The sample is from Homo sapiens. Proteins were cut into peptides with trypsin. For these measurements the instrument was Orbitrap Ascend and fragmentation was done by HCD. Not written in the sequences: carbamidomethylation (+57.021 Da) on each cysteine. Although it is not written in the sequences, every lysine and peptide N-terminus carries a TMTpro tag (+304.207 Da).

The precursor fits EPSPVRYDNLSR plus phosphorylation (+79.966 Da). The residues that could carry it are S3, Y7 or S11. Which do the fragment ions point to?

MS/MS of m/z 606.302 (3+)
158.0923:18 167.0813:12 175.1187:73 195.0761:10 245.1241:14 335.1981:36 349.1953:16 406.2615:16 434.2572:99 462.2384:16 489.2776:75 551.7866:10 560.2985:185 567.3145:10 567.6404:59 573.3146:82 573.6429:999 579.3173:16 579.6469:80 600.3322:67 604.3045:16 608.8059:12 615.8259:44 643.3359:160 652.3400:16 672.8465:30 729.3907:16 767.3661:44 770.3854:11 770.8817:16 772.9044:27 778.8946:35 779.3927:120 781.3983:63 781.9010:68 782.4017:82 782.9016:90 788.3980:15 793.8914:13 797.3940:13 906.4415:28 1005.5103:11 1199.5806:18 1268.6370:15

The site is S3: EPS[Phospho]PVRYDNLSR. S3 fits y7^2+ at 462.2384, y9^2+ at 560.2985 and y6 at 767.3661; the alternative, Y7, fails to. Placement on S3 fits y4 at 489.2776, y9^2+ at 560.2985 and y6 at 767.3661; placement on S11 does not.

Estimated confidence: confident
Peaks accounted for:
175.1187: y1
489.2776: y4
604.3045: y5
767.3661: y6
462.2384: y7^2+
560.2985: y9^2+
434.2572: b1
158.0923: y1-NH3
245.1241: y2-NH3
906.4415: y7-NH3
1005.5103: y8-NH3
551.7866: y9-NH3^2+
643.3359: y11-H3PO4^2+
600.3322: b3-H3PO4
615.8259: b8-H3PO4^2+
672.8465: b9-H3PO4^2+
729.3907: b10-H3PO4^2+
772.9044: b11-H3PO4^2+
406.2615: a1
573.6429: p-H3PO4^3+